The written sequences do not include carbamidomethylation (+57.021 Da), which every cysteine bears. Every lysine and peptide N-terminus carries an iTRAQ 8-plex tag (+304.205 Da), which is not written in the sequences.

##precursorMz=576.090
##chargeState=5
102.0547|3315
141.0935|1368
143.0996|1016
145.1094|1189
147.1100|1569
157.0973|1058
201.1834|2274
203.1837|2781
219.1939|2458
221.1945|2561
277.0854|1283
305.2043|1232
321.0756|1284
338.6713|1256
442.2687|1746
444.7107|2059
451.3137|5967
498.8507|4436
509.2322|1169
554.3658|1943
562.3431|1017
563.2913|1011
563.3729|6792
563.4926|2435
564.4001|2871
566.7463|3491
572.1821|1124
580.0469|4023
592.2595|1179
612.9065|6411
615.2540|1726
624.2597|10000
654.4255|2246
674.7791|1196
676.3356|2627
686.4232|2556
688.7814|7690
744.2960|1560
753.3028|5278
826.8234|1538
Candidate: HSM[Oxidation]PDEDDEEM[Oxidation]VEKLK
Estimated confidence: 99%
Monoisotopic mass: 2875.4348 Da
Precursor neutral mass: 2875.414 Da
Stretches of unproven order: S2-M3, P4-D5
Marked peaks: y1 = 451.3137, y2 = 564.4001, y3^2 = 498.8507, y4^2 = 563.3729, y5^2 = 612.9065, y6^2 = 686.4232, b1 = 442.2687, b3 = 676.3356, b3^2 = 338.6713, b5^2 = 444.7107, b6^2 = 509.2322, b7^2 = 566.7463, b8^2 = 624.2597, b9^2 = 688.7814, b10^2 = 753.3028, b11^2 = 826.8234, y4-H2O^2 = 554.3658, y6-CH4SO^2 = 654.4255, b8-H2O^2 = 615.2540, b10-H2O^2 = 744.2960, precursor-CH4SO^5 = 563.2913, internal EM[Oxidation] = 277.0854, internal EK = 562.3431, internal PDEDD = 572.1821, Imm-E = 102.0547, precursor-CH4SO^5+i = 563.4926

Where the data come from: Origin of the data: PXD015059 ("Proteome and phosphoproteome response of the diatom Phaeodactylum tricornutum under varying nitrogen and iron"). In terms of species, the sample is from Phaeodactylum tricornutum. The sample: material: cells; fraction: fraction 1. What were the spectra measured on? LTQ Orbitrap Velos.